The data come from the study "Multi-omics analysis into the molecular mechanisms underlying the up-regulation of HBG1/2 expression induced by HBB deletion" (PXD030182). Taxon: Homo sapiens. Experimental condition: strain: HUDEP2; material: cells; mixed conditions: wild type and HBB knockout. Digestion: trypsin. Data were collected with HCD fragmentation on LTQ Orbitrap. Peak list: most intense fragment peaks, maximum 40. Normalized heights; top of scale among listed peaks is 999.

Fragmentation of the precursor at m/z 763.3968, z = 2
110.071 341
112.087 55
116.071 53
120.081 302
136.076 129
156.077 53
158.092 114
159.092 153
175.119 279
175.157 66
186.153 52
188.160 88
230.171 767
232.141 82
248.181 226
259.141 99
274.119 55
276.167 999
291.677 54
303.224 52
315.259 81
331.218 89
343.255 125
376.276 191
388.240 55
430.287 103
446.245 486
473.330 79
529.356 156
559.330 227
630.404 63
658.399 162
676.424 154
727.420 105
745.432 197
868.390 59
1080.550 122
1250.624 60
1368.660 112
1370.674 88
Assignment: [+229.1629]-TDIVSWFGDTR, near certain
PTMs: a TMT 6/10/11-plex tag on the N-terminus
Intensity explained: 66%
Bond coverage: 7 of 10
Stretches of unproven order: W6-D9
Ions assigned:
110.071 341 unassigned
112.087 55 immonium R-NH3
116.071 53 unassigned
120.081 302 immonium F
136.076 129 unassigned
156.077 53 unassigned
158.092 114 y1-NH3
159.092 153 immonium W
175.119 279 y1
175.157 66 unassigned
186.153 52 unassigned
188.160 88 unassigned
230.171 767 intact tag
232.141 82 unassigned
248.181 226 unassigned
259.141 99 y2-NH3
274.119 55 internal SW
276.167 999 y2
291.677 54 unassigned
303.224 52 a1
315.259 81 unassigned
331.218 89 b1
343.255 125 unassigned
376.276 191 unassigned
388.240 55 unassigned
430.287 103 unassigned
446.245 486 b2
473.330 79 unassigned
529.356 156 unassigned
559.330 227 b3
630.404 63 a4
658.399 162 b4
676.424 154 unassigned
727.420 105 b5-H2O
745.432 197 b5
868.390 59 y7
1080.550 122 y9
1250.624 60 b9
1368.660 112 unassigned
1370.674 88 unassigned